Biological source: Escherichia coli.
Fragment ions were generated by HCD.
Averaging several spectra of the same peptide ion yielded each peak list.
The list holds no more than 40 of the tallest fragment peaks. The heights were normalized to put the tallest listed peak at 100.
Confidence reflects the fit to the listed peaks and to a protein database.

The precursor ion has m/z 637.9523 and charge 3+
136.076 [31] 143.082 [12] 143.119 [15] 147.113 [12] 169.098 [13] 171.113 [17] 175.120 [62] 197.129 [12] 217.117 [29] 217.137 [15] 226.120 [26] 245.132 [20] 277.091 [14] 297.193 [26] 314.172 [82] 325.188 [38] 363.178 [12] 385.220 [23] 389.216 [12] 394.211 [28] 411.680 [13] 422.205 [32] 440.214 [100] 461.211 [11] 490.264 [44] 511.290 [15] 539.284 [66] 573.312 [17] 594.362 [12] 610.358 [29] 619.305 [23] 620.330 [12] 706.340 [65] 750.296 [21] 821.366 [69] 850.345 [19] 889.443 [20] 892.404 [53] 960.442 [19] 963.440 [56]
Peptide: VGAC[Glutathione]TLVAADSETVDR
Certainty: very strong, 99%
Formula: C75H126N22O32S2 | Share of listed intensity explained: 34% | Cleavages seen: 9 of 15 | Protein match: Aspartate aminotransferase (aspC, P00509) | Residues: 255-270 | Protein's organism: Escherichia coli | Stretches of unproven order: V1-L6, V14-D15
Peaks accounted for:
y1 175.120
y3 389.216
y4 490.264
y5 619.305
y6 706.340
y7 821.366
y8 892.404
y9 963.440
b6 850.345